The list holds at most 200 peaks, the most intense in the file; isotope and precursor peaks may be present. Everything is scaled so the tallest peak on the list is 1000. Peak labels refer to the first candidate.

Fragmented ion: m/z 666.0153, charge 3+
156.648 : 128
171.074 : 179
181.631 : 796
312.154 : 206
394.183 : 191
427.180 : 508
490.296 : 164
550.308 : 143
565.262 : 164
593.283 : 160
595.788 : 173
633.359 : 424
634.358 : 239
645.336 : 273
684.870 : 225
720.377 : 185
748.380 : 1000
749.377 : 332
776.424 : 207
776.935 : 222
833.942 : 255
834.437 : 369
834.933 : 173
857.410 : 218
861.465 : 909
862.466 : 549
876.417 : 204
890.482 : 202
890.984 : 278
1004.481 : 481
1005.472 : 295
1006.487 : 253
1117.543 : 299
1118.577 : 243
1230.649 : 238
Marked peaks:
- b3-H2O+, 312.154
- int HQQ, 394.183
- b4-H2O+, 427.180
- y6+, 633.359
- y6+ isotope, 634.358
- y7+, 748.380
- y7+ isotope, 749.377
- y14++, 776.424
- y15++, 833.942
- y15++ isotope, 834.437
- y15++ 2nd isotope, 834.933
- y8+, 861.465
- y8+ isotope, 862.466
- b8-H2O+, 876.417
- y16++, 890.482
- y16++ isotope, 890.984
- b9-H2O+, 1004.481
- b9-NH3+, 1005.472
Possible sequences:
#1 ESLDLAHQQILDTSGQIK (fairly high, 90%)
Formula: C85H142N24O31 | Calculated monoisotopic mass: 1995.0273 Da | Cleavages seen: 6 of 17 | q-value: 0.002 | From protein: Meiotic sister chromatid recombination protein 1 (MSC1, Q03104) | Protein positions: 218-235 | Taxon: Saccharomyces cerevisiae | Termini: one end was not made by the enzyme | Stretches of unproven order: E1-S2, L5-I10, T13-K18

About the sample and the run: Organism of origin: Saccharomyces cerevisiae. Proteolysis was carried out with trypsin. Measured on Orbitrap Eclipse (HCD).